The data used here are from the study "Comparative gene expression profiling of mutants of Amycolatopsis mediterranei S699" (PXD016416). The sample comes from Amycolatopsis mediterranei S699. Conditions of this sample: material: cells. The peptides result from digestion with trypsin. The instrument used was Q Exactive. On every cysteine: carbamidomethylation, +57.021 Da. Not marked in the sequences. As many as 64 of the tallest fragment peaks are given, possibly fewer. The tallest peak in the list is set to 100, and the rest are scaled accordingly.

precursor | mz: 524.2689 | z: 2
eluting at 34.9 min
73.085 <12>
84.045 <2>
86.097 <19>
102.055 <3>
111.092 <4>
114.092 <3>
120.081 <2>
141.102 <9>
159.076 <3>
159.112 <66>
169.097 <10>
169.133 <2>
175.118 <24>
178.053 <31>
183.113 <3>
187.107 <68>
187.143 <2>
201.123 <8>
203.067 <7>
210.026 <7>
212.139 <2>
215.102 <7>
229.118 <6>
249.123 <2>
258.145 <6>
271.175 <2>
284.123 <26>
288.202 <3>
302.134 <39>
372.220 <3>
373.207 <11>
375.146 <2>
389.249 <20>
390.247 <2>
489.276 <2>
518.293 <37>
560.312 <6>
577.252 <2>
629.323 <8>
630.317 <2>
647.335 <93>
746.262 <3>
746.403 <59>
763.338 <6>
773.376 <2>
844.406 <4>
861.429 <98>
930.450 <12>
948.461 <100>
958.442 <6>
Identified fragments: 84.045 (immonium E-H2O) | 86.097 (immonium L/I) | 102.055 (immonium E) | 159.112 (a2) | 169.097 (b2-H2O) | 175.118 (y1) | 187.107 (b2) | 201.123 (internal-VE-CO) | 203.067 (internal-SD) | 215.102 (internal-DV) | 229.118 (internal-VE) | 271.175 (y2-NH3) | 284.123 (b3-H2O) | 288.202 (y2) | 302.134 (b3) | 372.220 (y3-NH3) | 389.249 (y3) | 518.293 (y4) | 629.323 (y5-H2O) | 647.335 (y5) | 746.403 (y6) | 844.406 (y7-NH3) | 861.429 (y7) | 930.450 (y8-H2O) | 948.461 (y8)
Candidate: VSDVEETIR - almost certain, 99%
Mods: none
Protein: Chromosome segregation-related protein (RAM_07990, A0A9R0NT11)
Residues: 350-358
Neutral mass: 1046.523 Da
Residues whose order the peaks leave open: none